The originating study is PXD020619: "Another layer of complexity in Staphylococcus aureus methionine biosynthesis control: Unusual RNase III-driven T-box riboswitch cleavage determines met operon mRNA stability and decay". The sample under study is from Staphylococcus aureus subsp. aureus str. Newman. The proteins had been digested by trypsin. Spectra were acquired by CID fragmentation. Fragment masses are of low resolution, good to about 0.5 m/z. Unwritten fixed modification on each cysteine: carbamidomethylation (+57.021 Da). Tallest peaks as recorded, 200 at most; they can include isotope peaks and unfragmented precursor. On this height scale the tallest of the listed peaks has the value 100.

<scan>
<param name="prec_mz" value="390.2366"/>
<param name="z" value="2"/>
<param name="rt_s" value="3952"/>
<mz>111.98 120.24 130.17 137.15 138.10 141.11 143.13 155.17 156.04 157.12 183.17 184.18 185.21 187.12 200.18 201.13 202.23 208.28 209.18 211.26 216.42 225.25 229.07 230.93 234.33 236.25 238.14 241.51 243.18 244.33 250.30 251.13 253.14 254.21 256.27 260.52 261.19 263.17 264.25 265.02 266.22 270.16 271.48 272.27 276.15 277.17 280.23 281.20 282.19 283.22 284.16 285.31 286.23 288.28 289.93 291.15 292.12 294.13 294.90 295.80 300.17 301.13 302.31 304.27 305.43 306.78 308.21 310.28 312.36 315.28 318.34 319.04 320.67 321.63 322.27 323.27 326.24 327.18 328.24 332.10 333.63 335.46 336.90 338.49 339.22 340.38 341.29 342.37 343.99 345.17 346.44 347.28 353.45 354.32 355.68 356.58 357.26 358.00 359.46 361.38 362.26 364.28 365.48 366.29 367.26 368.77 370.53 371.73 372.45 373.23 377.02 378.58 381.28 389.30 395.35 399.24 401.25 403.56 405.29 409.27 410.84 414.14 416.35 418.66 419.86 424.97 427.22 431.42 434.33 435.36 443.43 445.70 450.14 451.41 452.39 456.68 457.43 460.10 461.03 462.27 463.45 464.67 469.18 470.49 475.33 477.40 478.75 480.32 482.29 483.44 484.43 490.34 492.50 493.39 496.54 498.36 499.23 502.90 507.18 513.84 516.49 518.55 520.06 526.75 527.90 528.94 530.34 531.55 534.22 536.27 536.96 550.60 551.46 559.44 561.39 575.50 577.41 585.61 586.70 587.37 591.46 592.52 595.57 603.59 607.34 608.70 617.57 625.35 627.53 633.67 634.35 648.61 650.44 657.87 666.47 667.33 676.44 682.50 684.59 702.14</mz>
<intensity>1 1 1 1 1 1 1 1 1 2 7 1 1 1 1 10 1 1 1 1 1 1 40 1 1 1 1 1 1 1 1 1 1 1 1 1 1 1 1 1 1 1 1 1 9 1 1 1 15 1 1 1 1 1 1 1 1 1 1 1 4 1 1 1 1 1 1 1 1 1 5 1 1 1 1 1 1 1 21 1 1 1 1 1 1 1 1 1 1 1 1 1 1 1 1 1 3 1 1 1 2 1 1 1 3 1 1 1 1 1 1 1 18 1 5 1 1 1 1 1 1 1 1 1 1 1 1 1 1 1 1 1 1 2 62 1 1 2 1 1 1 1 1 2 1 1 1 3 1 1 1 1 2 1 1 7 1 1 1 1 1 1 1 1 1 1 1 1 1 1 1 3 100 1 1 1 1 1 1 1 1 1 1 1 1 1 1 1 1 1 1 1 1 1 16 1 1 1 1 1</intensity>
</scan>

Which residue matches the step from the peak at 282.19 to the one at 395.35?
For a gap of 113.16, the match is leucine or isoleucine (L/I), with residue mass 113.08.

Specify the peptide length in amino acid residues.
The peptide is 7 residues long.

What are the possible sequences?
IDVGLPR[+10.0083]
How sure: very high, 99%
Also possible: n/a

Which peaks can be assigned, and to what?
282.19 y2; 395.35 y3; 452.39 y4; 551.46 y5; 276.15 y5²⁺; 666.47 y6; 229.07 b2; 328.24 b3; 498.36 b5; 367.26 b4-H2O; 480.32 b5-H2O; 201.13 a2; 300.17 a3; 357.26 a4; 381.28 prec-H2O²⁺; 499.23 b5 13C; 667.33 y6 13C

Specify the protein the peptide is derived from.
Conserved virulence factor B (cvfB, Q99U93), residues 94 to 100.

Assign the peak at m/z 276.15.
The signal at m/z 276.15 corresponds to y5²⁺, namely the last 5 residues (VGLPR), charge 2+.

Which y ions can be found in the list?
y2, y3, y4, y5 and y6.